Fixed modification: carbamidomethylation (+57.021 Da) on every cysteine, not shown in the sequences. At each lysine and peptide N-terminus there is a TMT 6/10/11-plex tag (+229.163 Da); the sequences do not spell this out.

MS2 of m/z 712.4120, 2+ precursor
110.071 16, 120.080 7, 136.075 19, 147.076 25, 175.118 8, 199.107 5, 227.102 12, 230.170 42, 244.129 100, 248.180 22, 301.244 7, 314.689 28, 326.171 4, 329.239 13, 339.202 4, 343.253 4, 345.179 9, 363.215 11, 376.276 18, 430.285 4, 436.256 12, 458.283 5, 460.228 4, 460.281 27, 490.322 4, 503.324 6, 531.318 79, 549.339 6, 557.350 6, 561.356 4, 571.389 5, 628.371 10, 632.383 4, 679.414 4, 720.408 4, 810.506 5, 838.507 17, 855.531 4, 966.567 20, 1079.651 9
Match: VMAPPLQITPQ
Estimated confidence: confident, 99%
Modified residues: only the fixed ones
Formula: C62[13C]4H111N14[15N]O17S
Calculated mass: 1422.8108 Da
Intensity explained: 68%
Species: Mus musculus
Observed mass: 1422.809 Da
Peak assignments: 147.076 = y1; 199.107 = internal TP; 227.102 = y2-NH3; 230.170 = whole tag; 244.129 = y2; 301.244 = a1; 329.239 = b1; 339.202 = internal PLQ; 345.179 = y3; 436.256 = internal PPLQ; 460.281 = b2; 503.324 = a3; 531.318 = b3; 549.339 = internal PPLQI; 628.371 = b4; 838.507 = b6; 966.567 = b7; 1079.651 = b8

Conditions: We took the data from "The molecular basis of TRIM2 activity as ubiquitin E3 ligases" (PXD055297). The study covers Homo sapiens and Mus musculus. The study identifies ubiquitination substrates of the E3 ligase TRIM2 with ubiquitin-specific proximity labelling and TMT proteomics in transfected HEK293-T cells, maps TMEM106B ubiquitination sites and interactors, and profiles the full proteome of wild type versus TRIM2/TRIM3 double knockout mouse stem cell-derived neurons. Recorded for this sample: method: TMT isobaric labelling, high pH reversed-phase fractionation, nanoLC-MS/MS DDA; fraction: fraction 3. Proteins were digested with trypsin. Fragmentation: HCD.